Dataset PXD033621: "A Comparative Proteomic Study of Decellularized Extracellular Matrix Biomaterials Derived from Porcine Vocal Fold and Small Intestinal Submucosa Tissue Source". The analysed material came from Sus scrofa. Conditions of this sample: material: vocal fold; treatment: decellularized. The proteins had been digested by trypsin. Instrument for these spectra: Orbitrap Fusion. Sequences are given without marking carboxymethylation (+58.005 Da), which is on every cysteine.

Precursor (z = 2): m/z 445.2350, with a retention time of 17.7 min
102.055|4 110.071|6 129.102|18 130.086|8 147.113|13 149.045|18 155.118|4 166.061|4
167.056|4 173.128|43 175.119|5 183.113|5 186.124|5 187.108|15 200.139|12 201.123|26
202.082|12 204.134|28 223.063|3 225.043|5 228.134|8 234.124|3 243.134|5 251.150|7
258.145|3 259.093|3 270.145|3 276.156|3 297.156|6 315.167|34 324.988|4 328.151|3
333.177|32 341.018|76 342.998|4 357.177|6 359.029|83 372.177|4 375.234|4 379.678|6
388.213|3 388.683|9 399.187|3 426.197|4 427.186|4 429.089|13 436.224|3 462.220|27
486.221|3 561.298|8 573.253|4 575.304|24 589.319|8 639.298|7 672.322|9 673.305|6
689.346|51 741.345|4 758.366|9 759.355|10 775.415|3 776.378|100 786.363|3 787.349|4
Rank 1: ISNLEEGK
P(correct): 99%
Next best: -
Elemental formula: C37H64N10O15 | Calculated monoisotopic mass: 888.4553 Da | Mass error: +0.2 ppm | Explained intensity: 61% | Cleavages seen: 7 of 7 | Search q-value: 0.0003 | Observed mass: 888.455 Da
Assignments:
776.378	y7
689.346	y6
173.128	a2
315.167	b3
333.177	y3
204.134	y2
462.220	y4
201.123	b2
575.304	y5
129.102	y1-H2O
187.108	y2-NH3
147.113	y1
200.139	int(NL-CO)
202.082	int(SN)
759.355	y7-NH3
758.366	y7-H2O
672.322	y6-NH3
228.134	int(NL)
130.086	y1-NH3
357.177	int(NLE)
297.156	b3-H2O
243.134	int(LE)
183.113	b2-H2O
186.124	y2-H2O
102.055	imm. E
372.177	int(LEE)
259.093	int(EE)
486.221	int(NLEE)